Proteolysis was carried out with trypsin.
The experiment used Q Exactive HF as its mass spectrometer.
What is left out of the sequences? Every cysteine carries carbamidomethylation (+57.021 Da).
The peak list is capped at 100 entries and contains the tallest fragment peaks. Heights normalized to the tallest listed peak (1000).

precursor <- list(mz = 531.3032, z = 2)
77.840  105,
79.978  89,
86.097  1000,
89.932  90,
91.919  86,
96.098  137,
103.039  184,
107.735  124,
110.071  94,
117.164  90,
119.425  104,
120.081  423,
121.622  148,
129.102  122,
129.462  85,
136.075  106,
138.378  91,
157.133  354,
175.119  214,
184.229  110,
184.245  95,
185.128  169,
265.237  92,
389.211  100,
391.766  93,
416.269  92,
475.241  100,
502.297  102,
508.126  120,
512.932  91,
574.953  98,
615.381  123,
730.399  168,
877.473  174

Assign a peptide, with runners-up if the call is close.
1. LAFDILVDR [99%]

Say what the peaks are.
- Imm-L/I, 86.10
- Imm-F, 120.08
- a2, 157.13
- y1, 175.12
- b2, 185.13
- y3, 389.21
- y4, 502.30
- y5, 615.38
- y6, 730.40
- y7, 877.47

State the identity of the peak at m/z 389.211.
Identity of m/z 389.211: y3 - the last 3 residues (VDR), charge 1+.

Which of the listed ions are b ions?
b2.

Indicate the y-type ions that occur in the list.
y1, y3, y4, y5, y6 and y7.

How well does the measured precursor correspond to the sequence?
By calculation the m/z is 531.3031, which means an error of +0.1 ppm.